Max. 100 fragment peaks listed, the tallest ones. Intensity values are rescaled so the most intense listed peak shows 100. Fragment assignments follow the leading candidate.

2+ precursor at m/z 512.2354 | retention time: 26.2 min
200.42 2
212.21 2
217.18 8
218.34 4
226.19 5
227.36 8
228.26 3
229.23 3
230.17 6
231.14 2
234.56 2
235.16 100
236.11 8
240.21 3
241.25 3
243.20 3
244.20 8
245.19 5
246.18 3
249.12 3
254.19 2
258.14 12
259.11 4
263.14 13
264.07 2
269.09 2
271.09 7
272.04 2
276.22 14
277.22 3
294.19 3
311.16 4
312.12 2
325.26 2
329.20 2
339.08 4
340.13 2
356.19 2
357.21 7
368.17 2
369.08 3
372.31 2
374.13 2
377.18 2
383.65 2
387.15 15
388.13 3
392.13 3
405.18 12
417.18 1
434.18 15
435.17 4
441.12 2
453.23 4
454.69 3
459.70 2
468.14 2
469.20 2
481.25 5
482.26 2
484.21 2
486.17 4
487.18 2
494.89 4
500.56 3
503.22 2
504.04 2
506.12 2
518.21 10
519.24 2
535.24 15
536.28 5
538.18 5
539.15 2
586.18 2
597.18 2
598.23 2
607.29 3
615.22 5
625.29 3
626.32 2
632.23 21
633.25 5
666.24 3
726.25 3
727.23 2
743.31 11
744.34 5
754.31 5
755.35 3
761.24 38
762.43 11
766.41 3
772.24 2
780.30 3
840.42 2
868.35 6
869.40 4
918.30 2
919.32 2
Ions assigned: y2 +EK at 276.22, y3 +E at 405.18, y4 +I at 518.21, y5 +N at 632.23, y6 +E at 761.24, b2 +DF at 263.14, b3 +E at 392.13, y2-18 at 258.14, y3-18 at 387.15, y5-17 at 615.22, y6-18 at 743.31, a2 at 235.16, y4 13C at 519.24, y5 13C at 633.25, y6 13C at 762.43
Top candidate: DFENIEEK [0.99]
Mods: none
Monoisotopic mass: 1022.4557 Da
Intensity explained: 48%
Bonds covered: 5 of 7
Source protein: Sigma-w pathway protein YsdB (ysdB, P94520)
Protein positions: 98-105
Measured neutral mass: 1022.456 Da
Order not fixed by the main ion series: D1-F2, E7-K8

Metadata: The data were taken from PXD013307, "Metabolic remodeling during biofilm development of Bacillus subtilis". Derived from Bacillus subtilis subsp. subtilis NCIB 3610 = ATCC 6051 = DSM 10. The sample: strain: NCIB 3610; material: pellicle biofilm cells; time: 28 h. Digestion: trypsin. Peptide fragmentation: HCD. Fragment tolerance: 0.5 m/z.